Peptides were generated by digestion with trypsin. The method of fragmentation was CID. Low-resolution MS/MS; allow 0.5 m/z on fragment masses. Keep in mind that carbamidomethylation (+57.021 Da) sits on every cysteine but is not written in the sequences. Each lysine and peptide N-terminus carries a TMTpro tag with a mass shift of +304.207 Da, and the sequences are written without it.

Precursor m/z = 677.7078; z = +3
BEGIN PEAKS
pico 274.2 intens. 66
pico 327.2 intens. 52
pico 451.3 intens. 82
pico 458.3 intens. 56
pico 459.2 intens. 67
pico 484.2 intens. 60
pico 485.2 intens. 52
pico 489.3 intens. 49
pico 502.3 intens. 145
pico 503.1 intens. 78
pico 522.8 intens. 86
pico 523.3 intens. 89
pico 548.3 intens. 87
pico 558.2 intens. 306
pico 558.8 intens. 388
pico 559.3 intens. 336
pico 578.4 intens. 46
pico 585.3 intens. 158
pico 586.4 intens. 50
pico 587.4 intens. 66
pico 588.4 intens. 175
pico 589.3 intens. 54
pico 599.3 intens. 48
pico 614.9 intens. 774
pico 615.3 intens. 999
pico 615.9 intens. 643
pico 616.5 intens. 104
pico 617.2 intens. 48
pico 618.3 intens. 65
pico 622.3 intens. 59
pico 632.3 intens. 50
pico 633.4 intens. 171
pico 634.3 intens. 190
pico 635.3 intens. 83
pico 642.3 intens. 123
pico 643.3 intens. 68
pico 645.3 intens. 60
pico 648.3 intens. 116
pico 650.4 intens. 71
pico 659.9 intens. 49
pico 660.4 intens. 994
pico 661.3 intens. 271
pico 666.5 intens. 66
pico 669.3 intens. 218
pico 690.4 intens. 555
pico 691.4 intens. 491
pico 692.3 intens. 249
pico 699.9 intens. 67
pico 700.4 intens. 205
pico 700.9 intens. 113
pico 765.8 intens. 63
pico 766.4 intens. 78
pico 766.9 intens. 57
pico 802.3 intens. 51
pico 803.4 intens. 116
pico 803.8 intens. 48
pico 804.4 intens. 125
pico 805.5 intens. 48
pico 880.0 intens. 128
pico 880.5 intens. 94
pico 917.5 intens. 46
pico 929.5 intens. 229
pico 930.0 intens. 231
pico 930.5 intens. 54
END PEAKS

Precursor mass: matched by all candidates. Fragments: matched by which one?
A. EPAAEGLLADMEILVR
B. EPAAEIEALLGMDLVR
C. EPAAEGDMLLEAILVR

Answer: B (EPAAEIEALLGMDLVR).

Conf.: 0.99
Annotation: 274.2 y_2 | 484.2 y_4-H2O | 502.3 y_4 | 558.2 b_8²⁺ | 614.9 b_9²⁺ | 633.4 y_5 | 690.4 y_6 | 699.9 b_11²⁺ | 802.3 b_5 | 803.4 y_7 | 929.5 b_15²⁺